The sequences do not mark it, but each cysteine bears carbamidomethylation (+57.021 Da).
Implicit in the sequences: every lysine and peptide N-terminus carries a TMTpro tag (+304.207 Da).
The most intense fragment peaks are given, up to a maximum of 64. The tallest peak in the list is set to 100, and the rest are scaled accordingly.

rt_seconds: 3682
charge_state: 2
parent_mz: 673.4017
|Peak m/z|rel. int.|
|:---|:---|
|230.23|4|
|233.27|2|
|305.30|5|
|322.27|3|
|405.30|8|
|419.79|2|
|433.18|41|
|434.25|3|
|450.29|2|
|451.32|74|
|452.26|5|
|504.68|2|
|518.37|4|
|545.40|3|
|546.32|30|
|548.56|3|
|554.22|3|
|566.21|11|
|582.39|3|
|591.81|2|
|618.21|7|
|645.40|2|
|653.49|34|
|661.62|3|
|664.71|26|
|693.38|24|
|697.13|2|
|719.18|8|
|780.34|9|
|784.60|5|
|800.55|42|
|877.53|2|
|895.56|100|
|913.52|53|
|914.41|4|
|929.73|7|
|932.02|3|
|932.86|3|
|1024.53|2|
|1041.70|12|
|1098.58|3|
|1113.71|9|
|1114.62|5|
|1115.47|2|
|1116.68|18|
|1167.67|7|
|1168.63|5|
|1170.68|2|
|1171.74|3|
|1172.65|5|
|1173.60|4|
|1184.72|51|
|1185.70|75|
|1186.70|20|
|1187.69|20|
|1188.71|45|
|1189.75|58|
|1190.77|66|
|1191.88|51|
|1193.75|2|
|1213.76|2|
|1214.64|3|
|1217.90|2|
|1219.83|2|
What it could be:
1. FIAGSDK - high, 85%
Modified residues: only the fixed ones | Precursor mass error: -0.7 ppm | Explained intensity: 31% | Bonds covered: 3 of 6 | Protein match: Cilia- and flagella-associated protein 57 (Cfap57, Q9D180) | Position in protein: 50-56
Explained peaks:
- 451.32: y1
- 566.21: y2
- 653.49: y3
- 693.38: b4
- 780.34: b5
- 895.56: b6
- 433.18: y1-18
- 664.71: precursor-18^2+

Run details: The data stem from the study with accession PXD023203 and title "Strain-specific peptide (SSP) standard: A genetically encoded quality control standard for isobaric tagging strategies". Derived from Mus musculus. The protein sample was treated with trypsin for digestion. Mass spectrometer Orbitrap Eclipse, fragmentation CID. MS2 resolution: low (0.5 m/z tolerance).